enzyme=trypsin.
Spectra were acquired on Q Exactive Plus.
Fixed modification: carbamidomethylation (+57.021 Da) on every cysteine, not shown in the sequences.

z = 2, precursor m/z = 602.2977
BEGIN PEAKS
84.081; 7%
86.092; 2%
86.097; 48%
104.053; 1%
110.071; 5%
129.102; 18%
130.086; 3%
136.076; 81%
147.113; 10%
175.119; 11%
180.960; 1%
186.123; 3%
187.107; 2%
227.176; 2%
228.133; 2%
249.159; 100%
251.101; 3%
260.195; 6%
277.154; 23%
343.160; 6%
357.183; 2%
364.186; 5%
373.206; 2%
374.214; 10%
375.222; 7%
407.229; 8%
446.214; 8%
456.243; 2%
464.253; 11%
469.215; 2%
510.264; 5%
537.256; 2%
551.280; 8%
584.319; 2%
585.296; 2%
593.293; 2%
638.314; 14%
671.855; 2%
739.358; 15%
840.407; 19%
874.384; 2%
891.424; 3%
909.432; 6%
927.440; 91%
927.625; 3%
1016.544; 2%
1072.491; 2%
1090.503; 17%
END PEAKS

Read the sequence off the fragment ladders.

The precursor has m/z 602.2977 and charge 2+, which gives a neutral mass of 1202.581 Da.

Reading from the C-terminal end, the y series starts at water plus a proton (19.018):
y1 147.113: +128.095 = K
y3 407.229: +260.116 = a gap that may be L/I + M(+15.99), or P + Y (this step gives no order)
y4 464.253: +57.024 = G
y5 551.280: +87.027 = S
y6 638.314: +87.034 = S
y7 739.358: +101.044 = T
y8 840.407: +101.049 = T
y9 927.440: +87.033 = S
y10 1090.503: +163.063 = Y
Remainder from the last y ion to MH+: 113.09 = L/I

The b-ion series, read from the N-terminus, with a start of 1.007 (one proton):
b2 277.154: +276.147 = a gap that may be L/I + Y (this step gives no order)
b3 364.186: +87.032 = S

Partial sequence: LYSTTSSG[gap 260.116]K. Mass does not tell L from I, so L stands for either.

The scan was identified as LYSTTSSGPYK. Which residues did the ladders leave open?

PY accounts for the 260.116 gap (calc. 260.116).
Whole peptide: calculated 1202.582 Da, measured 1202.581.

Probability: 99%
Fragment ions: 249.159 [a2] | 927.440 [y9] | 136.076 [imm(Y)] | 86.097 [imm(L/I)] | 277.154 [b2] | 840.407 [y8] | 129.102 [y1-H2O] | 1090.503 [y10] | 739.358 [y7] | 638.314 [y6] | 464.253 [y4] | 147.113 [y1] | 407.229 [y3] | 551.280 [y5] | 84.081 [imm(K-NH3)] | 909.432 [y9-H2O] | 364.186 [b3] | 130.086 [y1-NH3] | 251.101 [int YS] | 1072.491 [y10-H2O] | 593.293 [prec-H2O 2+]